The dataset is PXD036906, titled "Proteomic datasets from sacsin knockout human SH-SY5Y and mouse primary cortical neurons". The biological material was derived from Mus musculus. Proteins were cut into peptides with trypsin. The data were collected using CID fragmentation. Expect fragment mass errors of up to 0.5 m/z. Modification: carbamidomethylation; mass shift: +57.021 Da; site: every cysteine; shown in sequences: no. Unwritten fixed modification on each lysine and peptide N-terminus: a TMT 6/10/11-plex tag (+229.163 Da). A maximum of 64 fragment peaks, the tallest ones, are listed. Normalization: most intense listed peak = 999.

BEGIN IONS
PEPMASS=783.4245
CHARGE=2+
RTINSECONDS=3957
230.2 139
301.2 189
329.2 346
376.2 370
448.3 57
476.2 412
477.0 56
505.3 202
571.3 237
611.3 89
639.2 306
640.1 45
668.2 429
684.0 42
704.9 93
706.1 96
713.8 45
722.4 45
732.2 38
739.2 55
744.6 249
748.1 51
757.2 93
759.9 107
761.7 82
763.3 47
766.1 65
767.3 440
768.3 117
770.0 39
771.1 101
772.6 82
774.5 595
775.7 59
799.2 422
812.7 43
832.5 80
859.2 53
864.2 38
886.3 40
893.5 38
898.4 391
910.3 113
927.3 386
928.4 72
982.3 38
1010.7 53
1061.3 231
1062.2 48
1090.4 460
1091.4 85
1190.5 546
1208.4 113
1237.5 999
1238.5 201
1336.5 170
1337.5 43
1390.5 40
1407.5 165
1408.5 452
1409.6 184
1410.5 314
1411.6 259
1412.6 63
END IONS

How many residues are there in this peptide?
Length: 8 residues.

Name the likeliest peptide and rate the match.
VFYQMYEK
ID confidence: confident, 99%

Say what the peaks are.
301.2: a1, 329.2: b1, 376.2: y1, 448.3: a2, 476.2: b2, 477.0: b2 M+1, 505.3: y2, 611.3: a3, 639.2: b3, 640.1: b3 M+1, 668.2: y3, 767.3: b4, 768.3: b4 M+1, 774.5: p-H2O++, 799.2: y4, 898.4: b5, 910.3: y5-NH3, 927.3: y5, 928.4: y5 M+1, 1061.3: b6, 1062.2: b6 M+1, 1090.4: y6, 1091.4: y6 M+1, 1190.5: b7, 1237.5: y7, 1238.5: y7 M+1